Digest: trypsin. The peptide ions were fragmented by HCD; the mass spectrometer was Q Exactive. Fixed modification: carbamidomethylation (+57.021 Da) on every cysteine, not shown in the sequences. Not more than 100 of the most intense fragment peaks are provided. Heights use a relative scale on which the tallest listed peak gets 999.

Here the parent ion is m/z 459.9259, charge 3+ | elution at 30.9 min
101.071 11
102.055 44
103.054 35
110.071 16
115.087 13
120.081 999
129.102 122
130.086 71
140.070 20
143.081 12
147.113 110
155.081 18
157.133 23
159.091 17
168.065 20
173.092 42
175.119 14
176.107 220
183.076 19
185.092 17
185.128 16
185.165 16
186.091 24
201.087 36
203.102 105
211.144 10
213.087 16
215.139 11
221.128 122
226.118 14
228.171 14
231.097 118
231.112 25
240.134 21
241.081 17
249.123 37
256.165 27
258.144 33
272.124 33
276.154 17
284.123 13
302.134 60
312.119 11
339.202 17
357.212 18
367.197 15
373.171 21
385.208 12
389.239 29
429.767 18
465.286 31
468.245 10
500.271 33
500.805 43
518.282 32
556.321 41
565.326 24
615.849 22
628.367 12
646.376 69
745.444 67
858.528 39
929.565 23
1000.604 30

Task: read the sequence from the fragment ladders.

With m/z 459.9259 and charge 3+, the precursor has a neutral mass of 1376.756 Da.

Series: y; read from: C-terminus; start: water plus a proton (19.018):
y1 147.113: +128.095 = K
y2 276.154: +129.041 = E
y3 389.239: +113.085 = L/I
y4 518.282: +129.043 = E
y5 646.376: +128.094 = K
y6 745.444: +99.068 = V
y7 858.528: +113.084 = L/I
y8 929.565: +71.037 = A
y9 1000.604: +71.039 = A
Final y -> MH+: 377.16 = an unassigned stretch

Sequence with mass gaps: [gap 377.16]AALVKELEK. L stands for leucine or isoleucine, which have the same mass.

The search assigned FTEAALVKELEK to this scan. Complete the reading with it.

377.16 = FTE (calculated 377.159)
Total: 1376.755 Da calculated, 1376.756 Da from the precursor.

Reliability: secure
Labelled peaks:
m/z 102.055: imm(E)
m/z 115.087: internal AA-CO
m/z 120.081: imm(F)
m/z 129.102: y1-H2O+
m/z 130.086: y1-NH3+
m/z 143.081: internal AA
m/z 147.113: y1+
m/z 157.133: internal AL-CO
m/z 173.092: internal EA-CO
m/z 183.076: internal EA-H2O
m/z 185.128: internal AL
m/z 201.087: internal EA
m/z 203.102: internal TE-CO
m/z 213.087: internal TE-H2O
m/z 221.128: a2+
m/z 228.171: internal VK
m/z 231.097: internal TE
m/z 231.112: b2-H2O+
m/z 249.123: b2+
m/z 256.165: internal AAL
m/z 258.144: y2-H2O+
m/z 272.124: internal EAA
m/z 276.154: y2+
m/z 284.123: internal TEA-H2O
m/z 302.134: internal TEA
m/z 339.202: internal VKE-H2O
m/z 357.212: internal VKE
m/z 373.171: internal TEAA
m/z 385.208: internal EAAL
m/z 389.239: y3+
m/z 429.767: y7++
m/z 465.286: y8++
m/z 500.271: y4-H2O+
m/z 500.805: y9++
m/z 518.282: y4+
m/z 556.321: y10-H2O++
m/z 565.326: y10++
m/z 615.849: y11++
m/z 628.367: y5-H2O+
m/z 646.376: y5+
m/z 745.444: y6+
m/z 858.528: y7+
m/z 929.565: y8+
m/z 1000.604: y9+